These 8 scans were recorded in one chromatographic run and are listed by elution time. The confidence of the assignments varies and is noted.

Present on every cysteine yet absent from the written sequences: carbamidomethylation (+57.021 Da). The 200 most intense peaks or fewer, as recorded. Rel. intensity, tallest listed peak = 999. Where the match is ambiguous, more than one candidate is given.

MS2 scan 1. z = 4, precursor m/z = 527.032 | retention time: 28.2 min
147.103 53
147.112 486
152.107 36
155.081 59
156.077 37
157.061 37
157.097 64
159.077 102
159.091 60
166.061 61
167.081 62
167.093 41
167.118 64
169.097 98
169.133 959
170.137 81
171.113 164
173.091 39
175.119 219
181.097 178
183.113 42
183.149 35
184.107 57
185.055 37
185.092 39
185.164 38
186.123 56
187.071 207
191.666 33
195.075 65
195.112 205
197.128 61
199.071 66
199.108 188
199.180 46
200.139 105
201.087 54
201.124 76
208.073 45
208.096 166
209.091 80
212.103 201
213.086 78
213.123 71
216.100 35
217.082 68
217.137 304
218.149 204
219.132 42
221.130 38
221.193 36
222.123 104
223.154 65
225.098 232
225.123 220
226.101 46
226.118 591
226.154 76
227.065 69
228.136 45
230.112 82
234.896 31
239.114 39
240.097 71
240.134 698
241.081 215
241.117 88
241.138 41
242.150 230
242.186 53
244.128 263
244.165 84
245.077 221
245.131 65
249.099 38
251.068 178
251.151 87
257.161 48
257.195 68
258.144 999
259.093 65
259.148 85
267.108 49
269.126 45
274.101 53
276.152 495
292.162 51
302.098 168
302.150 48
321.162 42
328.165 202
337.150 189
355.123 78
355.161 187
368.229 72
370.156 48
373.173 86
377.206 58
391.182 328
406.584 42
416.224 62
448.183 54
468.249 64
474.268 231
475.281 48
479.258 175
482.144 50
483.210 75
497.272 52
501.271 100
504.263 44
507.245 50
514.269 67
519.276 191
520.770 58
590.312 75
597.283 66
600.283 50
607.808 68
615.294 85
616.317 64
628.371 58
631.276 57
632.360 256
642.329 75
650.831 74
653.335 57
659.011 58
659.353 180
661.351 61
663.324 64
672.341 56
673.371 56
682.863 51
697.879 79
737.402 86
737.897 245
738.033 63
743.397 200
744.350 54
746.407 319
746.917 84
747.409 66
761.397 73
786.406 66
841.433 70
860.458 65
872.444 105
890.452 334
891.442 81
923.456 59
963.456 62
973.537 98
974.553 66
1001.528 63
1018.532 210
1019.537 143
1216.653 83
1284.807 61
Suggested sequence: LQEDKPTFKKEEIKDEK, probability 99%
Cleavages seen: 11 of 16 | Source protein: Caldesmon (CALD1, Q05682) | Residues: 451-467 | Species: Homo sapiens | Residues the ladder does not order: L1-Q2, E3-K5, T7-K9
Marked peaks: 147.112: y1+, 225.123: b2-NH3+, 242.150: b2+, 258.144: y2-H2O+, 259.148: y2-H2O+ 13C, 276.152: y2+, 373.173: y3-H2O+, 391.182: y3+, 474.268: internal-KPTF, 501.271: y4-H2O+, 519.276: y4+, 597.283: b5-NH3+, 632.360: y5+, 697.879: y11++, 737.402: y12-H2O++, 737.897: y12-NH3++, 743.397: y6-H2O+, 746.407: y12++, 761.397: y6+, 890.452: y7+, 1018.532: y8+, 1019.537: y8+ 13C

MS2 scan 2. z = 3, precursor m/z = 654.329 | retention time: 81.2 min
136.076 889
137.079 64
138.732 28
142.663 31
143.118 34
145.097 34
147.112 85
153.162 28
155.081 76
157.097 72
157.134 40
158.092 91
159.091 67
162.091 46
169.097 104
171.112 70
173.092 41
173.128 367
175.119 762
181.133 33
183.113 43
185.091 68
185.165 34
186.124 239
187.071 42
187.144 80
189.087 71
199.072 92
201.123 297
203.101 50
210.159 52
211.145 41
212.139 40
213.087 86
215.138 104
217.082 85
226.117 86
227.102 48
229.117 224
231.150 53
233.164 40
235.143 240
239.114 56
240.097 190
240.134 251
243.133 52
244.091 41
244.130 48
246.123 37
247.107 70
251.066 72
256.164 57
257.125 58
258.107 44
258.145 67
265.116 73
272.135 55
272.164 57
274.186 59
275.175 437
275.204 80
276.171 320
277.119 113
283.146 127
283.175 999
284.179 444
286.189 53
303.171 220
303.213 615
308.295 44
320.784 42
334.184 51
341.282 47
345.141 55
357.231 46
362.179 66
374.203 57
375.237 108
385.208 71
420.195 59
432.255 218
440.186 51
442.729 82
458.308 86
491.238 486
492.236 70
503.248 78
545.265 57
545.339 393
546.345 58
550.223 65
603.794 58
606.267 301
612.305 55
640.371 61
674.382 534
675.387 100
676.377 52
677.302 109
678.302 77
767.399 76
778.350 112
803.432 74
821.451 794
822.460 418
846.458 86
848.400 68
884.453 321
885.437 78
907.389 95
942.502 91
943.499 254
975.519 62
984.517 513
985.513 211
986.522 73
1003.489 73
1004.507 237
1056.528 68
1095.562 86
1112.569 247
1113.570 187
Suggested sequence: FKVESEQQYFEIEKR as its M+1 isotope, probability 80% or FKVESEQ[Deamidated]QYFEIEKR, probability 5%
Source protein: Nucleoprotein TPR (TPR, P12270) | Residues: 46-60 | Species: Homo sapiens
Marked peaks under the best match: 136.076: imm(Y), 137.079: imm(Y) 13C, 158.092: y1-NH3+, 175.119: y1+, 244.130: b4-NH3++, 276.171: b2+, 286.189: y2-NH3+, 303.213: y2+, 345.141: internal-SEQ, 357.231: b3-H2O+, 375.237: b3+, 432.255: y3+, 545.339: y4+, 546.345: y4+ 13C, 612.305: y9-NH3++, 674.382: y5+, 675.387: y5+ 13C, 803.432: y6-H2O+, 821.451: y6+, 822.460: y6+ 13C, 984.517: y7+, 985.513: y7+ 13C, 986.522: y7+ 13C2, 1112.569: y8+, 1113.570: y8+ 13C
Looks chimeric with: LQRELEDATETADAMNR (3+, m/z 654.98): 491.238: y4+, 606.267: y5+, 677.302: y6+, 778.350: y7+, 907.389: y8+, 1056.528: b9+

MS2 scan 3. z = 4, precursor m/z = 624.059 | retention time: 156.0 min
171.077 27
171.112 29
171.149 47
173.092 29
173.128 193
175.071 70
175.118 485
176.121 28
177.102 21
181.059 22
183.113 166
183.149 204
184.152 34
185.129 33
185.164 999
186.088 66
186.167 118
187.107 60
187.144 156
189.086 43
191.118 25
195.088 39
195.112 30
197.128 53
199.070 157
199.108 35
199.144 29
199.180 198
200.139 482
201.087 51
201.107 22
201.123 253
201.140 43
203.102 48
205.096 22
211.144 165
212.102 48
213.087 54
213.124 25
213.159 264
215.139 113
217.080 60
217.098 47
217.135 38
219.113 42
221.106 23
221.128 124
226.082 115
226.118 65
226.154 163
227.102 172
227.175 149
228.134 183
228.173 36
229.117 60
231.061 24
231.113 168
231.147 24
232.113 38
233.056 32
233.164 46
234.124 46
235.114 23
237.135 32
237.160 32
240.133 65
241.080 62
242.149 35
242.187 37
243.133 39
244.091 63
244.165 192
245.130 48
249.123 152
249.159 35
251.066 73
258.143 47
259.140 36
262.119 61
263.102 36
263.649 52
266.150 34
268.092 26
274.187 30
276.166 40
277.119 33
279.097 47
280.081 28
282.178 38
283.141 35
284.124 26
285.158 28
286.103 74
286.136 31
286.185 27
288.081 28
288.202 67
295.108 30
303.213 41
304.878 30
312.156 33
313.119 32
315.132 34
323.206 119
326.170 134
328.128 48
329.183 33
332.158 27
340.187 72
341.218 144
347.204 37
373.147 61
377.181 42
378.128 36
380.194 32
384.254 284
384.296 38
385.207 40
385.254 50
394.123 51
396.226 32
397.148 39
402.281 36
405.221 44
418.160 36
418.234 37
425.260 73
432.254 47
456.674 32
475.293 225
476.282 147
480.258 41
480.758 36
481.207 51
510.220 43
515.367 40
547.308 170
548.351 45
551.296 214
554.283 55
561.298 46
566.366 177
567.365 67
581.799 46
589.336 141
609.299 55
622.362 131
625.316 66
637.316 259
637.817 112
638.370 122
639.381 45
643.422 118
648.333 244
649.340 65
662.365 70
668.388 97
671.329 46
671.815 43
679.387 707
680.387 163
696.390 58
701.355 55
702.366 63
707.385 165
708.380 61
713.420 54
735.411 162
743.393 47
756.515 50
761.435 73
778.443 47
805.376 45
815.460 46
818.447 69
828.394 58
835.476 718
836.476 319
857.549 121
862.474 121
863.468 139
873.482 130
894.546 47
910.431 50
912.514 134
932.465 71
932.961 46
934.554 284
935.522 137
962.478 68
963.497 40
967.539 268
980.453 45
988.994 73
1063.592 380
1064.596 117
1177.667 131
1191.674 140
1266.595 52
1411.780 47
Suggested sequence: LVSSENFDDYMKEVGVGFATRK as its M+1 isotope, probability 90%
Cleavages seen: 12 of 21 | Source protein: Fatty acid-binding protein, adipocyte (FABP4, P15090) | Residues: 11-32 | Species: Homo sapiens | Residues the ladder does not order: L1-V2, S3-E5, N6-D9, Y10-M11, A19-T20, R21-K22
Marked peaks: 185.164: a2+, 186.167: a2+ 13C, 213.159: b2+, 282.178: b3-H2O+, 286.185: y2-NH3+, 303.213: y2+, 377.181: internal-GFAT, 378.128: internal-FDD, 385.207: internal-EVGV, 394.123: internal-DDY, 418.234: y8++, 475.293: y4+, 622.362: y5+, 662.365: y6-NH3+, 679.387: y6+, 680.387: y6+ 13C, 743.393: y13++, 761.435: y7-NH3+, 778.443: y7+, 818.447: y8-NH3+, 835.476: y8+, 836.476: y8+ 13C, 934.554: y9+, 980.453: y17-NH3++, 988.994: y17++, 1063.592: y10+, 1064.596: y10+ 13C, 1191.674: y11+

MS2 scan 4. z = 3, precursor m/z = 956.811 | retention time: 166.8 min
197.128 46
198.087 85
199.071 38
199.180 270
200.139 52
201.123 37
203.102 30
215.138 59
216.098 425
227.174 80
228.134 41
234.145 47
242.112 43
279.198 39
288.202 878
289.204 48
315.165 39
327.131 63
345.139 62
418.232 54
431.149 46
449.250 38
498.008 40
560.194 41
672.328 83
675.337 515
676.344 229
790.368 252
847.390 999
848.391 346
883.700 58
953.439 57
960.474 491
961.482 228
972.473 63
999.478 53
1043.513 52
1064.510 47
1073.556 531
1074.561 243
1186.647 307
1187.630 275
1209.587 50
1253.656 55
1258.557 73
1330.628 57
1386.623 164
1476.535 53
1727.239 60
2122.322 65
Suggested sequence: NTEYFNQLKDNSNIILLGDSQGDLR as its M+1 isotope, probability 85%
Cleavages seen: 9 of 24 | Source protein: Cytosolic 5'-nucleotidase 3A (NT5C3A, Q9H0P0) | Residues: 259-283 | Species: Homo sapiens | Residues the ladder does not order: N1-T2, Y4-I14, S20-D23, L24-R25
Marked peaks: 198.087: b2-H2O+, 199.071: b2-NH3+, 199.180: internal-II-CO, 200.139: internal-NI-CO, 216.098: b2+, 227.174: internal-II, 228.134: internal-NI, 288.202: y2+, 289.204: y2+ 13C, 315.165: internal-SNI, 327.131: b3-H2O+, 345.139: b3+, 431.149: internal-DNSN, 675.337: y6+, 676.344: y6+ 13C, 790.368: y7+, 847.390: y8+, 848.391: y8+ 13C, 960.474: y9+, 961.482: y9+ 13C, 1073.556: y10+, 1074.561: y10+ 13C, 1186.647: y11+

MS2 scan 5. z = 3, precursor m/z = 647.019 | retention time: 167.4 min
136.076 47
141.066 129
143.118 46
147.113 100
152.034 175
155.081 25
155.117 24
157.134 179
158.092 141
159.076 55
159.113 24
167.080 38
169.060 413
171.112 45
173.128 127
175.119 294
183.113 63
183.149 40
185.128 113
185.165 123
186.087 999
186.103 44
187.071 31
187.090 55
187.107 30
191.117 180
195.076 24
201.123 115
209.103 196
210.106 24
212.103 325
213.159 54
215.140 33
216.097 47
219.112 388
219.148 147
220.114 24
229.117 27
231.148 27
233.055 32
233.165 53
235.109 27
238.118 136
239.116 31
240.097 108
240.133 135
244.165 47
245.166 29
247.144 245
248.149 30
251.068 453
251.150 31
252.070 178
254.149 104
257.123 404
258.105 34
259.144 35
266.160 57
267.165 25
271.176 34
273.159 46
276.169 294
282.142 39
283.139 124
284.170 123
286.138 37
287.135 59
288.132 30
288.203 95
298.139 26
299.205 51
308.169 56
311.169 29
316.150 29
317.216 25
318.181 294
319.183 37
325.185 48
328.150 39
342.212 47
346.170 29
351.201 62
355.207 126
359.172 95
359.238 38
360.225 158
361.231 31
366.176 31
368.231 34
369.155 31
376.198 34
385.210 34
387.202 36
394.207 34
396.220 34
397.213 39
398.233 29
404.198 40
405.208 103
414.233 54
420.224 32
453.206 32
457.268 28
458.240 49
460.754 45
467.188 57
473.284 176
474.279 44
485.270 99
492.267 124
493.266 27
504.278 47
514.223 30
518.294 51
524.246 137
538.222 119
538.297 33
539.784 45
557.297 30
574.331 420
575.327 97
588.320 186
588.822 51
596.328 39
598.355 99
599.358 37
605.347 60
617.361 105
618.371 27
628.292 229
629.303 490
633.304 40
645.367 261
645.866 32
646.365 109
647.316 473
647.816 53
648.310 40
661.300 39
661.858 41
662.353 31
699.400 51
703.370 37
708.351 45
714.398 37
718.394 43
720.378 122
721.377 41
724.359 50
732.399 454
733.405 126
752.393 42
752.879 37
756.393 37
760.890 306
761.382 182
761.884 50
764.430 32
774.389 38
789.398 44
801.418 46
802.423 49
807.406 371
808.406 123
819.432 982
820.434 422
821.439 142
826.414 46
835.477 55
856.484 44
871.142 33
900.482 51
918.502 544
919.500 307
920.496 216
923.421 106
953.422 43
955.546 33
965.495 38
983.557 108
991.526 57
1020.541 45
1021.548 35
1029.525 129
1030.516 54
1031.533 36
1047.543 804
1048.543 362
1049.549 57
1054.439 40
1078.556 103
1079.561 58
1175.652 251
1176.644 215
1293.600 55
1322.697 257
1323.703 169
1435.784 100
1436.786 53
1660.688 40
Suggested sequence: GQAFVIFKEVSSATNALR as its M+1 isotope, probability 90%
Cleavages seen: 16 of 17 | Source protein: U1 small nuclear ribonucleoprotein A (SNRPA, P09012) | Residues: 53-70 | Species: Homo sapiens | Residues the ladder does not order: G1-Q2
Marked peaks: 141.066: internal-SA-H2O, 157.134: internal-AL-CO, 158.092: a2+, 159.076: internal-SA, 159.113: internal-VS-CO, 169.060: b2-NH3+, 175.119: y1+, 185.128: internal-AL, 185.165: internal-VI-CO, 186.087: b2+, 187.090: b2+ 13C, 187.107: internal-VS, 191.117: internal-AF-CO, 201.123: internal-EV-CO, 213.159: internal-VI, 216.097: internal-TN, 219.112: internal-AF, 219.148: internal-FV-CO, 220.114: internal-AF 13C, 229.117: internal-EV, 239.116: b3-H2O+, 240.097: b3-NH3+, 247.144: internal-FV, 248.149: internal-FV 13C, 257.123: b3+, 271.176: y2-NH3+, 276.169: internal-FK, 287.135: internal-ATN, 288.203: y2+, 298.139: internal-EVS-H2O, 316.150: internal-EVS, 318.181: internal-AFV, 319.183: internal-AFV 13C, 342.212: y3-NH3+, 359.238: y3+, 376.198: a4+, 404.198: b4+, 473.284: y4+, 504.278: internal-FKEV, 518.294: internal-IFKE, 557.297: y5-NH3+, 574.331: y5+, 588.320: y11++, 588.822: y11++ 13C, 645.367: y6+, 646.365: y6+ 13C, 661.858: y12++, 662.353: y12++ 13C, 714.398: y7-H2O+, 718.394: y13++, 732.399: y7+, 733.405: y7+ 13C, 801.418: y8-H2O+, 802.423: y8-H2O+ 13C, 819.432: y8+, 820.434: y8+ 13C, 821.439: y8+ 13C2, 900.482: y9-H2O+, 918.502: y9+, 919.500: y9+ 13C, 920.496: y9+ 13C2, 1020.541: b9+, 1021.548: b9+ 13C, 1029.525: y10-H2O+, 1030.516: y10-NH3+, 1047.543: y10+, 1048.543: y10+ 13C, 1049.549: y10+ 13C2, 1322.697: y12+, 1323.703: y12+ 13C, 1435.784: y13+, 1436.786: y13+ 13C

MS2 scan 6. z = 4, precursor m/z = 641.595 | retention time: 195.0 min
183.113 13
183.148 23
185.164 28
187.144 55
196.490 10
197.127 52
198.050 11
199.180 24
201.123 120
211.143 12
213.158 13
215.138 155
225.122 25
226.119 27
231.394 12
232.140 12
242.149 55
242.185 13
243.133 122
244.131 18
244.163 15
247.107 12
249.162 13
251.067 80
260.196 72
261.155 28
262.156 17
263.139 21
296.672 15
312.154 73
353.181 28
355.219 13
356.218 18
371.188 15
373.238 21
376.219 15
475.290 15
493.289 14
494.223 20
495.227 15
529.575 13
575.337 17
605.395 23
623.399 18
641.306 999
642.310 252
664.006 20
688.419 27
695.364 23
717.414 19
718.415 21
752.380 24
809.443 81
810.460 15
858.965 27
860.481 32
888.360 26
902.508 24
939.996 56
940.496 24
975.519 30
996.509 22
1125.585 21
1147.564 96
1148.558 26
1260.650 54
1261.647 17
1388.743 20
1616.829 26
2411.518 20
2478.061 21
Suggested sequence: TVLELQYVLDKLGDDEVRTDLK as its M+1 isotope, probability 75% or TVLELQ[Deamidated]YVLDKLGDDEVRTDLK, probability 15%
Source protein: Caprin-1 (CAPRIN1, Q14444) | Residues: 148-169 | Species: Homo sapiens
Marked peaks under the best match: 183.113: b2-H2O+, 201.123: b2+, 242.185: y2-H2O+, 260.196: y2+, 356.218: internal-LEL, 752.380: y13++, 860.481: y7+, 939.996: y16++, 940.496: y16++ 13C, 975.519: y8+, 1147.564: y10+, 1148.558: y10+ 13C, 1260.650: y11+, 1261.647: y11+ 13C, 1388.743: y12+, 1616.829: y14+

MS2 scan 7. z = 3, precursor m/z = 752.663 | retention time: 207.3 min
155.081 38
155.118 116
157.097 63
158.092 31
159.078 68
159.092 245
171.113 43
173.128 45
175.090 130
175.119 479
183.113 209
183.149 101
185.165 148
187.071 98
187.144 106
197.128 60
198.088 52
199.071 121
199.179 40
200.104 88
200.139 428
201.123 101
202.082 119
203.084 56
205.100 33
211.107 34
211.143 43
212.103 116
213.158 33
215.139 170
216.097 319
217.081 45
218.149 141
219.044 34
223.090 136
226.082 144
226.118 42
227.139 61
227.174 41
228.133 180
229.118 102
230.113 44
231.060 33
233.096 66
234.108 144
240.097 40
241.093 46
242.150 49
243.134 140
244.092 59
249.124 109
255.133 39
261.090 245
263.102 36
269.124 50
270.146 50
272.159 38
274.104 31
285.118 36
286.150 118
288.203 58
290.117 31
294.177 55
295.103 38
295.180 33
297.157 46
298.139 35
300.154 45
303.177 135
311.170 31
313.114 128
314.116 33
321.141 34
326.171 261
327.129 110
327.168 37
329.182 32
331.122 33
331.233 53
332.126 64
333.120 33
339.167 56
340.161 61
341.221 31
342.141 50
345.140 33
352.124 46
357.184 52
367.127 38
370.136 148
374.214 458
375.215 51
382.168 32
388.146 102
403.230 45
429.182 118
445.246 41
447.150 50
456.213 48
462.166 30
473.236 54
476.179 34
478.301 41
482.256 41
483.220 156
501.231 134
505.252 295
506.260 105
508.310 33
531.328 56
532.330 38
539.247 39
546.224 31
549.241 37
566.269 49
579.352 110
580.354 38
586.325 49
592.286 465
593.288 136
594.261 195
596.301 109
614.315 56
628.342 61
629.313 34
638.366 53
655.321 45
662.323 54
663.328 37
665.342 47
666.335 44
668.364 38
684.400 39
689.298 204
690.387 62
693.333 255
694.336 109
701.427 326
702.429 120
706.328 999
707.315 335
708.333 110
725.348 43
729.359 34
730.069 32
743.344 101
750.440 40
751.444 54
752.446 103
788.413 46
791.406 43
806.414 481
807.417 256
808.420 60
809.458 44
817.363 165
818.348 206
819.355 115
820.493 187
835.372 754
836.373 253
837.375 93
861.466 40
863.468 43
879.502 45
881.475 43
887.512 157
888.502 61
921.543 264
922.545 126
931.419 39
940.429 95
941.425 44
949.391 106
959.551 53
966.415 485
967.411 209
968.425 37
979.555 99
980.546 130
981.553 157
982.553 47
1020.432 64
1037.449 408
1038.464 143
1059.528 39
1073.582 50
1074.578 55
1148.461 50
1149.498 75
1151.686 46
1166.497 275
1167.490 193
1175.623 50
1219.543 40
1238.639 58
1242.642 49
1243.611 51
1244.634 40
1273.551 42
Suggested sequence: GGSGELLENTMEAMENSMAQR as its M+1 isotope, probability 90%
Cleavages seen: 14 of 20 | Source protein: Lysophospholipase D GDPD3 (GDPD3, Q7L5L3) | Residues: 46-66 | Species: Homo sapiens | Residues the ladder does not order: G1-S3, G4-E5, E8-M11
Marked peaks: 158.092: y1-NH3+, 159.078: internal-GE-CO, 175.090: internal-AM-CO, 175.119: y1+, 187.071: internal-GE, 198.088: internal-NT-H2O, 199.179: internal-LL-CO, 200.104: internal-AQ, 202.082: b3+, 203.084: internal-AM, 205.100: internal-TM-CO, 215.139: internal-EL-CO, 216.097: internal-NT, 226.082: internal-EN-H2O, 227.174: internal-LL, 233.096: internal-TM, 241.093: b4-H2O+, 243.134: internal-EL, 244.092: internal-EN, 261.090: internal-ME, 274.104: internal-SGE, 286.150: y2-NH3+, 290.117: internal-SMA, 300.154: internal-GEL, 303.177: y2+, 313.114: internal-ENS-H2O, 314.116: internal-MEA-H2O, 327.129: internal-ENT-H2O, 331.122: internal-ENS, 332.126: internal-MEA, 333.120: internal-NSM, 345.140: internal-ENT, 357.184: y3-NH3+, 370.136: b5-H2O+, 374.214: y3+, 375.215: y3+ 13C, 388.146: b5+, 462.166: internal-MENS, 473.236: a6+, 476.179: internal-ENTM, 483.220: b6-H2O+, 501.231: b6+, 505.252: y4+, 506.260: y4+ 13C, 592.286: y5+, 593.288: y5+ 13C, 596.301: b7-H2O+, 614.315: b7+, 689.298: y6-NH3+, 706.328: y6+, 725.348: b8-H2O+, 817.363: y7-H2O+, 818.348: y7-NH3+, 819.355: y7-NH3+ 13C, 835.372: y7+, 836.373: y7+ 13C, 837.375: y7+ 13C2, 940.429: b10-H2O+, 941.425: b10-H2O+ 13C, 949.391: y8-NH3+, 966.415: y8+, 967.411: y8+ 13C, 1020.432: y9-NH3+, 1037.449: y9+, 1166.497: y10+

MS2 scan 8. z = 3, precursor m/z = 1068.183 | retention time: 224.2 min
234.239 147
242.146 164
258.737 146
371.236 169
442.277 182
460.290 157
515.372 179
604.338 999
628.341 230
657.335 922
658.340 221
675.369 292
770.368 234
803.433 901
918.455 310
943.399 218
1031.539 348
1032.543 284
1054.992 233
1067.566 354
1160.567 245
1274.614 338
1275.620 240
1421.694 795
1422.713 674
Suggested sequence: IVEEANKAFEYN[Deamidated]MQIFNELDQAGSTLAR, probability 30% or IVEEAN[Deamidated]KAFEYNMQIFNELDQAGSTLAR, probability 30% or IVEEANKAFEYNMQ[Deamidated]IFNELDQAGSTLAR, probability 20% or IVEEANKAFEYNMQIFNELDQAGSTLAR as its M+1 isotope, probability 5%
Source protein: Heme oxygenase 2 (HMOX2, P30519) | Residues: 219-246 | Species: Homo sapiens
Marked peaks under the best match: 242.146: internal-QI, 442.277: y4-H2O+, 460.290: y4+, 604.338: y6+, 675.369: y7+, 803.433: y8+, 918.455: y9+, 1031.539: y10+, 1032.543: y10+ 13C, 1160.567: y11+, 1274.614: y12+, 1275.620: y12+ 13C, 1421.694: y13+

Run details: Species of origin: Homo sapiens. Colon mucosal biopsies from gastrointestinal healthy rheumatoid arthritis patients were analysed by label-free proteomics to look for inflammatory bowel disease-related changes. This submission holds only the 11 rheumatoid arthritis patients, each biopsy run in technical triplicate; ulcerative colitis and control samples were deposited separately. Sample conditions: material: colon mucosa biopsy; clinical group: rheumatoid arthritis, gastrointestinal healthy; method: label-free LC-MS/MS, Q Exactive Plus, positive DDA. The peptides result from digestion with trypsin. For these spectra the fragmentation method was HCD.